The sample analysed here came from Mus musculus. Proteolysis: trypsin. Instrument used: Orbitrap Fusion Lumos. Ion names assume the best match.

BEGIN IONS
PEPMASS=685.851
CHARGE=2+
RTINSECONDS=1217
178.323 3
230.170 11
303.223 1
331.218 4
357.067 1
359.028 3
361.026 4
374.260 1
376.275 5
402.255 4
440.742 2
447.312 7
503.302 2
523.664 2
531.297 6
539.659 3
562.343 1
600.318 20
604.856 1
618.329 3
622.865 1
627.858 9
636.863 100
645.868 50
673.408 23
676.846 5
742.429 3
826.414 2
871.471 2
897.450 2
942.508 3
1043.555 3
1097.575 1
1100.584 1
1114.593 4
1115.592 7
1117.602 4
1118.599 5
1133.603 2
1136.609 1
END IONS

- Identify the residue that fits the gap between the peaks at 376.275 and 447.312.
  The gap is 71.037, which matches alanine (A), residue mass 71.037.

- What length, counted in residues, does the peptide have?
  It has 8 residues.

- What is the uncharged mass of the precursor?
  The neutral mass is 1369.687 Da, from (m/z − 1.00728) × 2.

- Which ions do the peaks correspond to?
  y1 (376.275), y2 (447.312), y4 (673.408), b1 (331.218), b2 (402.255), b3 (531.297), y5-H3PO4 (742.429), y6-H3PO4 (871.471), y7-H3PO4 (942.508), b4-H3PO4 (600.318), b6-H3PO4 (826.414), b7-H3PO4 (897.450), a1 (303.223), a2 (374.260), a3 (503.302), p-H3PO4^2+ (636.863), p-H2O^2+ (676.846), whole tag (230.170)

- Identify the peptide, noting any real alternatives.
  {"[+229.1629]-TAES[+79.9663]PEAK[+229.1629]": "99%"}

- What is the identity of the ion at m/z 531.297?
  What appears at m/z 531.297 is b3, namely the first 3 residues (TAE), charge 1+.

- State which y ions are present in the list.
  y1, y2 and y4.

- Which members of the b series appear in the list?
  b1, b2 and b3.

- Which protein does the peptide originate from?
  Titin (Ttn, A2ASS6), residues 34620 to 34627.